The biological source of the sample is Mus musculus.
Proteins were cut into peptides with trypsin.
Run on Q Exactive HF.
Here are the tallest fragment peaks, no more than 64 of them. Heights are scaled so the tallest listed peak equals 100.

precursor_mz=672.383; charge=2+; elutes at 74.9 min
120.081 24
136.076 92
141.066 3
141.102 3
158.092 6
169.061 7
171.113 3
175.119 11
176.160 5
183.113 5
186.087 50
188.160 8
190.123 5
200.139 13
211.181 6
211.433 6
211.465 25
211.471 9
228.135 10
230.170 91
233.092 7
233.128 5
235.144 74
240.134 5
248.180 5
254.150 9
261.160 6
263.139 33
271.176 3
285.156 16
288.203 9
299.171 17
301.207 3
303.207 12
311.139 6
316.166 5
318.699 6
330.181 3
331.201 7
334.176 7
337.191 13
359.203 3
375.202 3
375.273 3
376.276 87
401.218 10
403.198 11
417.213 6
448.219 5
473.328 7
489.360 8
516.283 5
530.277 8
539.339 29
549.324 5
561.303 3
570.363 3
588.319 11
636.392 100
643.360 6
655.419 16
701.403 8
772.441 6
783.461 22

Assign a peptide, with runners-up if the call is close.
YVANLFPYK(tmt) (very strong)

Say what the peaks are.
{"Imm-F": 120.081, "Imm-Y": 136.076, "internal AN-CO": 158.092, "internal VA": 171.113, "internal AN": 186.087, "internal NL-CO": 200.139, "internal NL": 228.135, "intact tag": 230.170, "a_2": 235.144, "internal LF": 261.160, "b_2": 263.139, "internal VAN": 285.156, "internal ANL": 299.171, "b_3-H2O": 316.166, "b_3": 334.176, "internal NLF": 375.202, "y_1": 376.276, "b_4": 448.219, "y_2": 539.339, "b_5": 561.303, "y_3": 636.392, "y_4": 783.461}

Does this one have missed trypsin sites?
No missed sites.

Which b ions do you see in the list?
b2, b3, b4 and b5.

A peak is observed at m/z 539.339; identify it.
The peak at m/z 539.339 comes from y_2, that is, the last 2 residues (YK), charge 1+.

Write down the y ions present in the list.
y1, y2, y3 and y4.